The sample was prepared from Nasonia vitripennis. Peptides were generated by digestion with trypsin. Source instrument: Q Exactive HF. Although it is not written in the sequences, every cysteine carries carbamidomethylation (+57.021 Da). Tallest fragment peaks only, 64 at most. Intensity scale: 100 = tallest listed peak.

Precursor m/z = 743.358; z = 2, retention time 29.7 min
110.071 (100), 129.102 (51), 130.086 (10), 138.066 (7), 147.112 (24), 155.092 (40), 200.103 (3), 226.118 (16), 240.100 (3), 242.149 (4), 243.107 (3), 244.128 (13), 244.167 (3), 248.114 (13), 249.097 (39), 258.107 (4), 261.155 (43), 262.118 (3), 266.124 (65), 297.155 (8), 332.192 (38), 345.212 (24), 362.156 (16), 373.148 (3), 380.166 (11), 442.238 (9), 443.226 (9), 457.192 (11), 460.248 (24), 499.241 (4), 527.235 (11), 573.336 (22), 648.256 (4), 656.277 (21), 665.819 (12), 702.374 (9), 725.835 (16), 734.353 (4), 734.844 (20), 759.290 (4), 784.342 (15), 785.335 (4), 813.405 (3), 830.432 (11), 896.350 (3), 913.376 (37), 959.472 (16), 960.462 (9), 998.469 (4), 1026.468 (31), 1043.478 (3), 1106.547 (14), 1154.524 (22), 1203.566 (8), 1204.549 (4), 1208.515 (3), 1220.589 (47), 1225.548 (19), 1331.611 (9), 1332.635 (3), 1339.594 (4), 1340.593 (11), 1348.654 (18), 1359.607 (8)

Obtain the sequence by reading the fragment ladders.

Precursor m/z = 743.358, charge = 2+, neutral mass = 1484.701 Da.

y series | from C-terminus | start H2O + H+ (19.018):
y1 147.112: +128.094 = K
y2 261.155: +114.043 = N
y3 332.192: +71.037 = A
y4 460.248: +128.056 = Q
y5 573.336: +113.088 = L/I
y6 702.374: +129.038 = E
y7 830.432: +128.058 = Q
y8 959.472: +129.040 = E
y9 1106.547: +147.075 = F
y10 1220.589: +114.042 = N
y11 1348.654: +128.065 = Q
Mass difference, last y ion to MH+: 137.05 = H

b ladder, starting at 1.007 for a proton, read from the N-terminus:
b2 266.124: +265.117 = perhaps H + Q (order unknown)
b3 380.166: +114.042 = N
b4 527.235: +147.069 = F
b5 656.277: +129.042 = E
b6 784.342: +128.065 = Q
b7 913.376: +129.034 = E
b8 1026.468: +113.092 = L/I
b9 1154.524: +128.056 = Q
b10 1225.548: +71.024 = A
b11 1339.594: +114.046 = N
Subtract the last b ion from the whole peptide (MH+, less water): 128.10 = K

Answer: the peptide is HQNFEQELQANK, with calculated mass 1484.701 Da. The masses do not tell L from I, so that choice is not read from the ladders.

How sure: high
Matched peaks:
147.11	y1+ +K
261.16	y2+ +N
332.19	y3+ +A
460.25	y4+ +Q
573.34	y5+ +L
702.37	y6+ +E
830.43	y7+ +Q
959.47	y8+ +E
1106.55	y9+ +F
1220.59	y10+ +N
1348.65	y11+ +Q
266.12	b2+ +HQ
380.17	b3+ +N
527.24	b4+ +F
656.28	b5+ +E
784.34	b6+ +Q
913.38	b7+ +E
457.19	b7++
1026.47	b8+ +L
1154.52	b9+ +Q
1225.55	b10+ +A
1339.59	b11+ +N
129.10	y1-H2O+
130.09	y1-NH3+
244.13	y2-NH3+
442.24	y4-H2O+
443.23	y4-NH3+
813.41	y7-NH3+
1203.57	y10-NH3+
1331.61	y11-NH3+
665.82	y11-H2O++
248.11	b2-H2O+
249.10	b2-NH3+
362.16	b3-H2O+
896.35	b7-NH3+
1208.52	b10-NH3+
499.24	a4+
998.47	a8+
734.35	parent-H2O++
734.84	parent-NH3++
200.10	int. QA
240.10	int. EQ-H2O
242.15	int. LQ
243.11	int. QN
258.11	int. EQ
262.12	int. NF
110.07	immonium H